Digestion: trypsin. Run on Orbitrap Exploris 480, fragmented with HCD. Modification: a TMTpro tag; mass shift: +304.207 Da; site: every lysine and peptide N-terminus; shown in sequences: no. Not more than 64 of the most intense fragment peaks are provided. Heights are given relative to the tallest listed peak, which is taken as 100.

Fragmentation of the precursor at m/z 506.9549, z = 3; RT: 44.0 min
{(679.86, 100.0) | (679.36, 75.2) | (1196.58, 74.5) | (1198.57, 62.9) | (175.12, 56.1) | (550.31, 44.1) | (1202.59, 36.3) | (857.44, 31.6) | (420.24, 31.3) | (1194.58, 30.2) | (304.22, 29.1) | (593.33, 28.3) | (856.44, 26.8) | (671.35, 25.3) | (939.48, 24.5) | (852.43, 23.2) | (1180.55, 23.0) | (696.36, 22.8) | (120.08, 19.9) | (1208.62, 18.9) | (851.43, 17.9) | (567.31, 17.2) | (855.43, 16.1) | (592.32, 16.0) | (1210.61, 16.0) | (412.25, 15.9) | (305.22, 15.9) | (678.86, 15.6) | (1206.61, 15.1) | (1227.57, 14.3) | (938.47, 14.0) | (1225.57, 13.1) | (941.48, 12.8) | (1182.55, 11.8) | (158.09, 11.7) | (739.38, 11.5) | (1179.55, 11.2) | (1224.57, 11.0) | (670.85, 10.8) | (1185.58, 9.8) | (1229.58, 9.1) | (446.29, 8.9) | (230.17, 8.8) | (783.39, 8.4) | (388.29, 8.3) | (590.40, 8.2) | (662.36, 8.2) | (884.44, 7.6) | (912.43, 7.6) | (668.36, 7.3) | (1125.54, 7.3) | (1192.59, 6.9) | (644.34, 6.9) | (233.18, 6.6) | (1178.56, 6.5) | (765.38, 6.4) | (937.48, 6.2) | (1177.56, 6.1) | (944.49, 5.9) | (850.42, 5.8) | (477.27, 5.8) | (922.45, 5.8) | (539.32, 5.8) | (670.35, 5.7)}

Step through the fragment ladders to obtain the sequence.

Precursor m/z = 506.9549, charge = 3+, neutral mass = 1517.843 Da.

Beginning at a proton (1.007), read the b ions from the N-terminus:
b1 420.24: +419.23 = D with the terminal +304.21
b2 567.31: +147.07 = F
b3 696.36: +129.05 = E
b4 783.39: +87.03 = S
b5 912.43: +129.04 = E
Final b -> MH+ less water: 588.41 = a gap that could be K(+304.21) + R

What the steps support is DFESE[588.41]; they leave the rest open.

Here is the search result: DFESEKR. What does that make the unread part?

Gap 588.41 -> K[TMTpro]R (588.403)
The peptide's calculated mass is 1517.834 Da.

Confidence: confident
Peak labels:
120.08 → F immonium
158.09 → y1-NH3
175.12 → y1
304.22 → y2++
305.22 → intact tag
412.25 → y4++
420.24 → b1
539.32 → a2
550.31 → y6++
567.31 → b2
590.40 → y2-NH3
668.36 → a3
696.36 → b3
765.38 → b4-H2O
783.39 → b4
884.44 → a5
912.43 → b5